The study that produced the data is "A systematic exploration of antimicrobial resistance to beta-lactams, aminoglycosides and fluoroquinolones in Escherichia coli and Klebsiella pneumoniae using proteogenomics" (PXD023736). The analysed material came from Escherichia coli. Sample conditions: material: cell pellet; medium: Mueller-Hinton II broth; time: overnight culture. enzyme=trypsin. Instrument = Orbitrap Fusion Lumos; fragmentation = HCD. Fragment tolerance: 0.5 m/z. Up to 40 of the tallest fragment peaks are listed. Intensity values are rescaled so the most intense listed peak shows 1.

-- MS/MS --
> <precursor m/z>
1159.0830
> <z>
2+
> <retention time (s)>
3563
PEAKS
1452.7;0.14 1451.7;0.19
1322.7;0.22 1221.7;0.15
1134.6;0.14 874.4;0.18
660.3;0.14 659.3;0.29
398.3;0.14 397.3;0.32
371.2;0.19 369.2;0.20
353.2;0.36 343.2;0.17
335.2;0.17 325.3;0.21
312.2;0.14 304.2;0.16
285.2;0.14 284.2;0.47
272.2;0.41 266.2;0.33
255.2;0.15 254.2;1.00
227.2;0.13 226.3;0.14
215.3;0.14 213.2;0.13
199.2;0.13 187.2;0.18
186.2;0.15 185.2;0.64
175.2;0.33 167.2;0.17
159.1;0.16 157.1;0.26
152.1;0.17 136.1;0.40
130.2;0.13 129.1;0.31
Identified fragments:
y1+ 175.2
y2+ 304.2
y5+ 659.3
y7+ 874.4
y9+ 1134.6
y10+ 1221.7
y11+ 1322.7
y12+ 1451.7
b2+ 185.2
b3+ 272.2
b4+ 371.2
b2-H2O+ 167.2
b3-H2O+ 254.2
b4-H2O+ 353.2
a4+ 343.2
a2+ or y1-H2O+ 157.1
y5+ 13C 660.3
y12+ 13C 1452.7
Matches:
#1 SPSVPSVLVETSFITNPEEER, 99%
Bonds covered: 11 of 20; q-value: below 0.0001; Precursor neutral mass: 2316.151 Da; Residues the ladder does not order: S1-P2, P5-V9, F13-I14, T15-N16, P17-E19